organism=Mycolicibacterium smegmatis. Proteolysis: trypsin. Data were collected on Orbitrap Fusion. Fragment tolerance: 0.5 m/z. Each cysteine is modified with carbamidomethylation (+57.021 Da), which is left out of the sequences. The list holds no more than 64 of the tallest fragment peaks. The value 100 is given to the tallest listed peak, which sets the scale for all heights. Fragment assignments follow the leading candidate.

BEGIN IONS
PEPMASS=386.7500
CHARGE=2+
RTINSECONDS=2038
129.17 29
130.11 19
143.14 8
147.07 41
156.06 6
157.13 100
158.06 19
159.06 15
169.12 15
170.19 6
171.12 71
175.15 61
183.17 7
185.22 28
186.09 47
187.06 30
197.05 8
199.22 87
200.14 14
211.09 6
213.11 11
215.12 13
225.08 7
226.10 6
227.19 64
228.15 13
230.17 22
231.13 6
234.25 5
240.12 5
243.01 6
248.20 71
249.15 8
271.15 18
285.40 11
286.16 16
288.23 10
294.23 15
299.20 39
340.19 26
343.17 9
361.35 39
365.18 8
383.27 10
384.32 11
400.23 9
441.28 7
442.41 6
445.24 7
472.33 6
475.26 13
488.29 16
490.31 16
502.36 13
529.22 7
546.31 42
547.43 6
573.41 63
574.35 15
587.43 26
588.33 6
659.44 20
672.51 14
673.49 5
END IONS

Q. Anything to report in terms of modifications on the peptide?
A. No, none.

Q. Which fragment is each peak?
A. {"y1-H2O": 129.17, "y1": 147.07, "a2": 199.22, "b2": 227.19, "y2-H2O": 230.17, "y2": 248.20, "y3": 361.35, "a4": 384.32, "y4": 475.26, "y5-NH3": 529.22, "y5": 546.31, "y5 isotope": 547.43, "y6": 659.44}

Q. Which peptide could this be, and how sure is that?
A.
1. LLANLTK (prob. 99%)

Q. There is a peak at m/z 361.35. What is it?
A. That peak, m/z 361.35, is y3: the last 3 residues (LTK), charge 1+.

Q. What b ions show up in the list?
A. b2.

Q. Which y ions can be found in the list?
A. y1, y2, y3, y4, y5 and y6.